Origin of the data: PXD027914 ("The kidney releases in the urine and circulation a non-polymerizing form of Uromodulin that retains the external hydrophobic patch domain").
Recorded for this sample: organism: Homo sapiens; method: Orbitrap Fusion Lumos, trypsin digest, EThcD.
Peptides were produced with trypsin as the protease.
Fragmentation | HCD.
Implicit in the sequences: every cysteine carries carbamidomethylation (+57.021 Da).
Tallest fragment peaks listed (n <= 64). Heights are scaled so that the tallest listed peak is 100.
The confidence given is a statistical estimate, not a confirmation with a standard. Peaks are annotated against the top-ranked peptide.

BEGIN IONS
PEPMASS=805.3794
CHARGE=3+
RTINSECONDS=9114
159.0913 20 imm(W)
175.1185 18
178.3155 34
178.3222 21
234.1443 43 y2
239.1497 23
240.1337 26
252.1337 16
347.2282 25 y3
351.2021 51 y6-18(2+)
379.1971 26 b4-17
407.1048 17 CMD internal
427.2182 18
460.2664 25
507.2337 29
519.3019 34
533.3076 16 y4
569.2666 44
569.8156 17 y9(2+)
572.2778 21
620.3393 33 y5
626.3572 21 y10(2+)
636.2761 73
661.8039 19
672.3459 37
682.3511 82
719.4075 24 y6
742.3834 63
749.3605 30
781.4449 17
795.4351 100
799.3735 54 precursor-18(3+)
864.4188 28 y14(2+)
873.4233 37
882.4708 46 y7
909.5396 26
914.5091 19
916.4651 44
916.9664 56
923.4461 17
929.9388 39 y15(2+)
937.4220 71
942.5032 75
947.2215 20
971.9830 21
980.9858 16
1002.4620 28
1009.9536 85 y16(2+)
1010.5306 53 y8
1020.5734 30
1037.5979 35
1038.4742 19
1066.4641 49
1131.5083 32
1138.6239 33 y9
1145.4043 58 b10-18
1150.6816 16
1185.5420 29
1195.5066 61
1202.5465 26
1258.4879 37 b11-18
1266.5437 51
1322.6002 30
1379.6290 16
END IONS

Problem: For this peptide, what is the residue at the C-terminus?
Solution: Lysine (K)

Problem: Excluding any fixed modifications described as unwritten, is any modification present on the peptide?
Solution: No, there is none to report.

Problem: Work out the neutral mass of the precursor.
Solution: Take the m/z, subtract 1.00728, multiply what remains by 3, and you get 2413.116 Da.

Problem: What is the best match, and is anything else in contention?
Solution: QPAVCMDMDDIKQYVSWLSK
Est. probability: 99%
Other contenders: -